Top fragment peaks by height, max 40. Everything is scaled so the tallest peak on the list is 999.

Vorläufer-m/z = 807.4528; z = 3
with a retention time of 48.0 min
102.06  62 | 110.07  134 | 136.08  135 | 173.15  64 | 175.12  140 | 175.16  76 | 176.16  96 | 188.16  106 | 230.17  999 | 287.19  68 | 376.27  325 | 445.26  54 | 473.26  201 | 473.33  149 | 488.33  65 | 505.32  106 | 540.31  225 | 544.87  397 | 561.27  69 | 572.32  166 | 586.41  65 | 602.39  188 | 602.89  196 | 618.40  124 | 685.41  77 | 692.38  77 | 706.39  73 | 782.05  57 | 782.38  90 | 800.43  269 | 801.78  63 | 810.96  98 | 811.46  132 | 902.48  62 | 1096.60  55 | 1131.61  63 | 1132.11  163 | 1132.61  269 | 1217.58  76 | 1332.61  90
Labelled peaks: 230.17 [intact tag] | 544.87 [y5++] | 376.27 [y1] | 800.43 [b6] | 473.26 [b3] | 602.89 [y6++ isotope] | 602.39 [y6++] | 572.32 [b4] | 811.46 [y10++ isotope] | 618.40 [y3] | 505.32 [y2] | 810.96 [y10++] | 1332.61 [b11] | 685.41 [b5] | 1217.58 [b10] | 287.19 [b1] | 488.33 [y4++] | 801.78 [precursor-NH3+++] | 102.06 [imm. E] | 445.26 [a3]
Interpretation: [+229.1629]-GGEVLDSSQDDIK[+229.1629]LEK[+229.1629] (firm, 99%)
PTMs: a TMT 6/10/11-plex tag on the N-terminus, a TMT 6/10/11-plex tag on K13 and a TMT 6/10/11-plex tag on K16; Formula: C96[13C]12H181N22[15N]3O36; Mass error: -2.0 ppm; Share of listed intensity explained: 63%

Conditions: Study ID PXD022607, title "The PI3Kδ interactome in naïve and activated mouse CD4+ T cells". The sample material stems from Mus musculus. Sample conditions: material: CD4+ T cell blasts; extract: streptavidin affinity purification; mixed: p110δ-AviTag vs control pull-down, unstimulated vs TCR-stimulated. Enzymatic digestion was performed using trypsin. The spectra come from Q Exactive Plus, and fragmentation was by HCD.